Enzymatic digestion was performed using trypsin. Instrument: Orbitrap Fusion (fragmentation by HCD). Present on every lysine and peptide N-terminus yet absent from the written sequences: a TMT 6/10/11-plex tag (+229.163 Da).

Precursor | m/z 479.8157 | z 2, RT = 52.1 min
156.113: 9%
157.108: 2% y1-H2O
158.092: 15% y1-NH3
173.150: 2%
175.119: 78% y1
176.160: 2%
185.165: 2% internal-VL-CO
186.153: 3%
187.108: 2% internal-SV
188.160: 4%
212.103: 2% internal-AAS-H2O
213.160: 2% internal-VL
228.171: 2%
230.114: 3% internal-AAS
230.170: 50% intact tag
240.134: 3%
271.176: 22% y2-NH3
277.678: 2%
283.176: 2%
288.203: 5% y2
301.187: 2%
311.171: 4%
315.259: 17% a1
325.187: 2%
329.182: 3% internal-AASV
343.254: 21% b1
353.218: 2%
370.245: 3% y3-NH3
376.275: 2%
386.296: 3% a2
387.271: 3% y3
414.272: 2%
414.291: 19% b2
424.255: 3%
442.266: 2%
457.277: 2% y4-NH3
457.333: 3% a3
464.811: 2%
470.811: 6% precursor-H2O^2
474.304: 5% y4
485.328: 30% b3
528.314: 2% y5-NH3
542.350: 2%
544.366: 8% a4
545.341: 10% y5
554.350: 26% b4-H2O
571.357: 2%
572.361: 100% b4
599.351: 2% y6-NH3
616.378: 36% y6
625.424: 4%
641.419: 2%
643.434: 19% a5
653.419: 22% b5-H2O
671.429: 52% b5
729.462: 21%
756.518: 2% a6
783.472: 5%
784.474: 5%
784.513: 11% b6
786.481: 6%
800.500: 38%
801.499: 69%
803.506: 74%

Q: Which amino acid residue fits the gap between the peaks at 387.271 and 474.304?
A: The difference is 87.033, which corresponds to serine (S), residue mass 87.032.

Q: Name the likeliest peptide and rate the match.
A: LAASVLR 0.99